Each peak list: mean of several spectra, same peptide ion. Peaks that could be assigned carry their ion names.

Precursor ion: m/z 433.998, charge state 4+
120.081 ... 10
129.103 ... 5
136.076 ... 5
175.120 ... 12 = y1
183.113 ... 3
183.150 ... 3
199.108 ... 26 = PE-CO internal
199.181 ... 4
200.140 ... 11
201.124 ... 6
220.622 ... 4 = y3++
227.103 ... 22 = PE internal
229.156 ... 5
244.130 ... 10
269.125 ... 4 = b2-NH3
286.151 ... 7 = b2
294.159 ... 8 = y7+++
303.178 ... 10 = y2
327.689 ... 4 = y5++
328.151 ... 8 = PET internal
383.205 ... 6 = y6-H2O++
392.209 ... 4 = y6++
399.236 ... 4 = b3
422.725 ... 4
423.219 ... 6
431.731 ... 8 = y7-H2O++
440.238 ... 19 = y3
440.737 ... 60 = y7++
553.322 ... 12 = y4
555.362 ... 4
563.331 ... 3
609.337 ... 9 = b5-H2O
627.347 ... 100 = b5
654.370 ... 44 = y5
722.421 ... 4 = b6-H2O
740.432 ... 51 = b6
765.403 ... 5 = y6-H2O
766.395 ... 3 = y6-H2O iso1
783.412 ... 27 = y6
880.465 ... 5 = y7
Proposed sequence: ERILDIIPETLHQR
P(correct): 0.99
Mods: none
Calculated mass: 1731.9632 Da
Bond coverage: 11 of 13
From protein: Fructose-1,6-bisphosphatase class 1 (fbp, P0A993)
Residues: 295-308
Protein's organism: Escherichia coli
Stretches of unproven order: E1-R2, L4-D5

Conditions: The sample derives from Escherichia coli. MS2 fragmentation method: HCD.